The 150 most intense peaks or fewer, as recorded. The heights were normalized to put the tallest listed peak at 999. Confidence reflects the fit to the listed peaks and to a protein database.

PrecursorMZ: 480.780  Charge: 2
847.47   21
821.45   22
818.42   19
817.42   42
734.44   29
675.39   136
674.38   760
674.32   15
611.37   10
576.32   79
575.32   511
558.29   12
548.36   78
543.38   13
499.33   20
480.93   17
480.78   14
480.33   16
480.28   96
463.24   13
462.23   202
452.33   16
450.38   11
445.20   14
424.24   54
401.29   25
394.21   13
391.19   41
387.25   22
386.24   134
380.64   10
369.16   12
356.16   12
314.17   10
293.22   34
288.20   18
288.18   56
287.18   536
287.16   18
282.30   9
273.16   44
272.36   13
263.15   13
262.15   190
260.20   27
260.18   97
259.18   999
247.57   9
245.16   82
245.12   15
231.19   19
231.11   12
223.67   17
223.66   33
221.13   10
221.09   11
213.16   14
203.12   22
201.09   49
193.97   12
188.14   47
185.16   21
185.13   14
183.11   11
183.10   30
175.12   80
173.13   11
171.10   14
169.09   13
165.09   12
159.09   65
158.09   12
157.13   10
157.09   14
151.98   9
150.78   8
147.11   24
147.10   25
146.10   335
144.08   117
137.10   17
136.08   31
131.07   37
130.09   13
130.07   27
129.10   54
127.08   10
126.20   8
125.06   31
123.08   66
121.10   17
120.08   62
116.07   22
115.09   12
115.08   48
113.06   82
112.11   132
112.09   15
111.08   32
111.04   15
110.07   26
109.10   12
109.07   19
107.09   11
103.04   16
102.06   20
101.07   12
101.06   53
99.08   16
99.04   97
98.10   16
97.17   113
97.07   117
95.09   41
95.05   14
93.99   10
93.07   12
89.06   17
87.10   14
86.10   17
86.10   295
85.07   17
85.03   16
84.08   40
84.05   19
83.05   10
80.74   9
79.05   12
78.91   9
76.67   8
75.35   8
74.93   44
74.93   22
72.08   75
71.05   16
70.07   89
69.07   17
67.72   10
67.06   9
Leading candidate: [+26.0157]-LFVLAESR
Confidence: likely, 80%
Precursor neutral mass: 959.545 Da
What each peak is:
y1 +R	175.12
y2 +S	262.15
y3 +E	391.19
y4 +A	462.23
y5 +L	575.32
y6 +V	674.38
y7 +F	821.45
b2 +[+26.0157]-LF	287.18
b3 +V	386.24
b4 +L	499.33
y1-NH3	158.09
y2-NH3	245.12
y4-NH3	445.20
y5-NH3	558.29
a1	112.11
a2	259.18
parent²⁺	480.78
int(LA-CO)	157.13
int(LA)	185.13
int(VL-CO)	185.16
int(AE)	201.09
int(VL)	213.16
int(LAE)	314.17
imm V	72.08
imm E-H2O	84.05
imm L/I	86.10
imm E	102.06
imm R-NH3	112.09
imm F	120.08
imm L/I M+1	87.10
a2 M+1	260.18
y2 M+1	263.15
b2 M+1	288.18
b3 M+1	387.25
y4 M+1	463.24
y5 M+1	576.32
y6 M+1	675.39

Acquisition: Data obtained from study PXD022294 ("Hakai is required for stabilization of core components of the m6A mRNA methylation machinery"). The sample was sourced from Drosophila melanogaster. Experimental condition: strain: S2R+; material: cells; genotype: control knockdown (lacZ dsRNA). Digested with trypsin. Recorded with HCD fragmentation (instrument: Q Exactive Plus).